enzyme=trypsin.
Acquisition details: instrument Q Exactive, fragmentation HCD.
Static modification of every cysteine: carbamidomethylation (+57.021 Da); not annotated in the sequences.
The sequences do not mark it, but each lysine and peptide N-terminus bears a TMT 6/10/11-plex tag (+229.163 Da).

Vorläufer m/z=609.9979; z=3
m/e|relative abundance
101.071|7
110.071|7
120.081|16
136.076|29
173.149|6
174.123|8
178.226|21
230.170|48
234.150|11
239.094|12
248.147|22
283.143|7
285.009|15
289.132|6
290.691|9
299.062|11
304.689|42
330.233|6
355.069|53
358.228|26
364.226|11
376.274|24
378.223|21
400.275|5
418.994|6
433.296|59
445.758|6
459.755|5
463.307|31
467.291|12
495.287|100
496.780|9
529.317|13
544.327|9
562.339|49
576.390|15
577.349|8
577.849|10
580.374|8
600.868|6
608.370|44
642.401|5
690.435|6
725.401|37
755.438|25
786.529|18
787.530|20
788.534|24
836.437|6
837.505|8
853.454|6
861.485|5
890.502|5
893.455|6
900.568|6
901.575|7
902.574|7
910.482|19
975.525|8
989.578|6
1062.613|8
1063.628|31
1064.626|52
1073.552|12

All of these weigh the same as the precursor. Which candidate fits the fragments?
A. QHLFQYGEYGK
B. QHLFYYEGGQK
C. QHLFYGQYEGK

Pick C, QHLFYGQYEGK. Number of matched b and y ions: 11 for A, 11 for B and 16 for C.

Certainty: confident
Annotated peaks: 376.27 y1 | 433.30 y2 | 562.34 y3 | 725.40 y4 | 853.45 y5 | 910.48 y6 | 1073.55 y7 | 358.23 b1 | 495.29 b2 | 248.15 b2^2+ | 608.37 b3 | 304.69 b3^2+ | 755.44 b4 | 378.22 b4^2+ | 459.76 b5^2+ | 975.53 b6 | 544.33 y3-H2O | 836.44 y5-NH3 | 893.46 y6-NH3 | 330.23 a1 | 467.29 a2 | 580.37 a3 | 101.07 imm. Q | 110.07 imm. H | 120.08 imm. F | 136.08 imm. Y | 230.17 intact tag